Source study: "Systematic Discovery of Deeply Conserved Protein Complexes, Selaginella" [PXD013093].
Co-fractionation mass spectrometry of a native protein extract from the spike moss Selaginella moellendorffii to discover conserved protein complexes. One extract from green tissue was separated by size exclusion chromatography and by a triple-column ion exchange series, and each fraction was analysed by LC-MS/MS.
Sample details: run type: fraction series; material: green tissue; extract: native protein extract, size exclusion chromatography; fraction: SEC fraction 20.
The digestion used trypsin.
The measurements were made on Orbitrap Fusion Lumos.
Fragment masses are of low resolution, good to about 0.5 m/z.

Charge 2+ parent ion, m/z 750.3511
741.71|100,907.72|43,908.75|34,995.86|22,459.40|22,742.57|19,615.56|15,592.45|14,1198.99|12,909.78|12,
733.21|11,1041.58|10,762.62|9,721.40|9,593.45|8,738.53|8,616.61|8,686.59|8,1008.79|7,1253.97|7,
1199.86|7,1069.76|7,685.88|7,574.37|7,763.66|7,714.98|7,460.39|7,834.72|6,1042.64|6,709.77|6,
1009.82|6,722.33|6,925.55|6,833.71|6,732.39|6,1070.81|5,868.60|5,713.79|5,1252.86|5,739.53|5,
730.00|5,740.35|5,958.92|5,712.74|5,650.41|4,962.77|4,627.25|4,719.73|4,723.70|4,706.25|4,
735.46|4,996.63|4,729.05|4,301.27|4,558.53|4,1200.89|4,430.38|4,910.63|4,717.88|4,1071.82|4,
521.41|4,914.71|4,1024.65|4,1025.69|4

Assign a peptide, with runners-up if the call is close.
QFM[Oxidation]DEAFGVGQVR, probability 99%

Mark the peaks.
y4 459.40, y4 M+1 460.39, b4-NH3 521.41, y5 558.53, y6 615.56, y6 M+1 616.61, b5-NH3 650.41, y12^2 686.59, b6-NH3 721.40, b6 738.53, b6 M+1 739.53, precursor-H2O^2 741.71, y7 762.62, y8 833.71, b8-NH3 925.55, y9 962.77, b9-NH3 1024.65, b9 1041.58, b9 M+1 1042.64

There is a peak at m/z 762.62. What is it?
That peak, m/z 762.62, is y7: the last 7 residues (FGVGQVR), charge 1+.

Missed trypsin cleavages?
None present.

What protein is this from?
non-specific serine/threonine protein kinase (SELMODRAFT_103506, D8RWQ7), residues 64 to 76.